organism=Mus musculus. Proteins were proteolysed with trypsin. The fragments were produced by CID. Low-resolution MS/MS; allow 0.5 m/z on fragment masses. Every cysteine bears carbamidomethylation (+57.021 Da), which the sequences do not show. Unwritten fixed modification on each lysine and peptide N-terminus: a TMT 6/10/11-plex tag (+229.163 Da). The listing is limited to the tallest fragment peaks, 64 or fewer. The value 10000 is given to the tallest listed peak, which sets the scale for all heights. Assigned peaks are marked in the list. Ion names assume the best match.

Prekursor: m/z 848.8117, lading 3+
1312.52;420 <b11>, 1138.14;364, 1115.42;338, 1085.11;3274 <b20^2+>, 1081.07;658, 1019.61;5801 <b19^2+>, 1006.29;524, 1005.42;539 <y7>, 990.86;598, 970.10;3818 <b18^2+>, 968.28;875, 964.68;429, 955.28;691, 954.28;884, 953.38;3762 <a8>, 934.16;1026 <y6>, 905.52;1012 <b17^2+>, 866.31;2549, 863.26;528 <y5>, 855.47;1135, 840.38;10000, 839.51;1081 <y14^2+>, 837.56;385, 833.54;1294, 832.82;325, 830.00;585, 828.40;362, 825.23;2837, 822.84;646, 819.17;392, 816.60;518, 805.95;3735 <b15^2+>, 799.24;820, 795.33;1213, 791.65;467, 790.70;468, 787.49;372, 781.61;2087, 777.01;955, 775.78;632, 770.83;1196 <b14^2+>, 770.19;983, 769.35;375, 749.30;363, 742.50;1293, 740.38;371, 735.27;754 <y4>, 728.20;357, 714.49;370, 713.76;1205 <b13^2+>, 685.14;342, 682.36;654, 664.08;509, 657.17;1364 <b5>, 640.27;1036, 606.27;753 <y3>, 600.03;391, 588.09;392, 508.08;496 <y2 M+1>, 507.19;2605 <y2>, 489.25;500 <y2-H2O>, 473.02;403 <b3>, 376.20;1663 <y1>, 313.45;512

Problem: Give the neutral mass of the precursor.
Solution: Neutral mass = 3 × (m/z − 1.00728) = 2543.413 Da.

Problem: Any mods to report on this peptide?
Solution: No, nothing to report.

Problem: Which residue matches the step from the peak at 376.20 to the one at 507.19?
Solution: A difference of 130.99 is observed; it matches methionine (M), residue mass 131.04.

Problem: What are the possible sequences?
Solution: AGDLAPINAFIGGLAAQEVMK
Confidence: 99%

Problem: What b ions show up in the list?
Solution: b3, b5, b11, b13, b14, b15, b17, b18, b19 and b20.

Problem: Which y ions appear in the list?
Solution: y1, y2, y3, y4, y5, y6, y7 and y14.

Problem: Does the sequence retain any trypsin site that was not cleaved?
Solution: No, none.

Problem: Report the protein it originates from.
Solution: Ubiquitin-like modifier-activating enzyme 1 (Uba1, Q02053), residues 391 to 411.